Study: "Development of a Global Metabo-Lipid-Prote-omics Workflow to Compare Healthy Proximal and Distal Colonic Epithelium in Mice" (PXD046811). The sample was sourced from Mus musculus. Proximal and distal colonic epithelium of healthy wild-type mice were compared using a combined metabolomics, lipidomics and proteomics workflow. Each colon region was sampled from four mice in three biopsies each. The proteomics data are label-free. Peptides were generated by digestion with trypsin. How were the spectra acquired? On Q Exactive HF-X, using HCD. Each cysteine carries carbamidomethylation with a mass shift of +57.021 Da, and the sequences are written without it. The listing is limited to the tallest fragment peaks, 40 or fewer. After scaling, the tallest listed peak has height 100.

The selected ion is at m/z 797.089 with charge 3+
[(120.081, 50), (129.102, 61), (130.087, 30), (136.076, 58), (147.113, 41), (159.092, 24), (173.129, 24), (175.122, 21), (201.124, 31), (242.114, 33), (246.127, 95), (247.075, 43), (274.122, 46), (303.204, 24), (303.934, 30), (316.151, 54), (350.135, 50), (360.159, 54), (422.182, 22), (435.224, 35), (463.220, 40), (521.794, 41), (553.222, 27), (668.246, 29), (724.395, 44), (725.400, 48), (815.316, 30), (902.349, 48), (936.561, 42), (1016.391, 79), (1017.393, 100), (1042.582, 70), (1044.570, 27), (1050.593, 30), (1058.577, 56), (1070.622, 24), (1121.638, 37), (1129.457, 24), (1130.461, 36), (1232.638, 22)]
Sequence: CIFLGRPIIWGLACKGEDGVK
Est. probability: 0.60
Next best: none
Precursor neutral mass: 2388.245 Da
Annotated peaks: 120.081 Imm-F | 129.102 y1-H2O | 130.087 y1-NH3 | 147.113 y1 | 159.092 Imm-W | 246.127 a2 | 274.122 b2 | 303.204 y3 | 1058.577 y19++ | 1070.622 b9